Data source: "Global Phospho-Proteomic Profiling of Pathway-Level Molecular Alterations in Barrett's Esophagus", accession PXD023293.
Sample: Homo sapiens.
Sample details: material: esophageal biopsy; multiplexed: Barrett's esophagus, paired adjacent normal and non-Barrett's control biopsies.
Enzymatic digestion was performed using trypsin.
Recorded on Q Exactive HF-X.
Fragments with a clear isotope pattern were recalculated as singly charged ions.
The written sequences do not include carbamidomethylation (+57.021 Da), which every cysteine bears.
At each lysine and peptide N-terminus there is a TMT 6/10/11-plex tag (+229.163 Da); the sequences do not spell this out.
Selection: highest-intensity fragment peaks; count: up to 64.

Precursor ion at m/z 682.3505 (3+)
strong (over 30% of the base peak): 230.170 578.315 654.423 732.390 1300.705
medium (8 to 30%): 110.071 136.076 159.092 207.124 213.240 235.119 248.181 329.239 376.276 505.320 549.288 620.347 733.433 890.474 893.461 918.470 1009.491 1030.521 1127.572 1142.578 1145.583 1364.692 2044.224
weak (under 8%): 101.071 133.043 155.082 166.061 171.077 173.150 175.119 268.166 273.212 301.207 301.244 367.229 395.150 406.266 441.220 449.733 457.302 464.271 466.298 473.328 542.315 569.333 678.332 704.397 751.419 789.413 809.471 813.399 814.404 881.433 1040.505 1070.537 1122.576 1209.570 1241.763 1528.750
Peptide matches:
  AYNPGWPHCLDEK 0.99
Elemental formula: C87[13C]8H139N21[15N]2O25S; Precursor mass error: +2.7 ppm; Share of listed intensity explained: 44%; Measured neutral mass: 2044.030 Da
Explained peaks: y1 +K (376.276), y2 +E (505.320), y3 +D (620.347), y4 +L (733.433), y5 +C (893.461), y6 +H (1030.521), y7 +P (1127.572), b1 +A (301.207), b2 +Y (464.271), b3 +N (578.315), b5 +PG (732.390), b6 +W (918.470), a1 (273.212), a5 (704.397), a6 (890.474), internal PHC (395.150), Imm-H (110.071), Imm-C(cam) (133.043), Imm-Y (136.076), Imm-W (159.092), intact tag (230.170)